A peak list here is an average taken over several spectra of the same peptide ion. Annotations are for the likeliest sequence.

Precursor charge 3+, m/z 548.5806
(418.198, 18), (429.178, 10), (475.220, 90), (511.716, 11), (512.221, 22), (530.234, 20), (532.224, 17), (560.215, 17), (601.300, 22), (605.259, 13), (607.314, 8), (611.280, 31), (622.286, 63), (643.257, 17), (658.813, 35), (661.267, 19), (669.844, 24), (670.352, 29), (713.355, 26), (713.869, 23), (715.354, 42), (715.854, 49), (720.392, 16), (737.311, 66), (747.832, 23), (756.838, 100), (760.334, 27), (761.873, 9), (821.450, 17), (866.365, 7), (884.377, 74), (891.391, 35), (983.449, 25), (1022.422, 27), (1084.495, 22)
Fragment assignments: 418.20 = y3, 475.22 = y4, 622.29 = y5, 737.31 = y6, 884.38 = y7, 983.45 = y8, 1084.50 = y9, 611.28 = y10++, 756.84 = y13++, 560.22 = b5, 661.27 = b6, 760.33 = b7, 1022.42 = b9, 511.72 = b9++, 605.26 = y5-NH3, 866.37 = y7-H2O, 747.83 = y13-H2O++, 643.26 = b6-H2O, 532.22 = a5, 429.18 = internal GAYH
Candidate sequences:
#1 MGAYHTVFDFGENR, 0.99
Elemental formula: C73H102N20O22S
Calculated monoisotopic mass: 1642.7198 Da
Matched intensity: 64%
Backbone bonds with an ion: 9 of 13

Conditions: Sampled organism(s): Zea mays. Ion dissociation was performed by CID.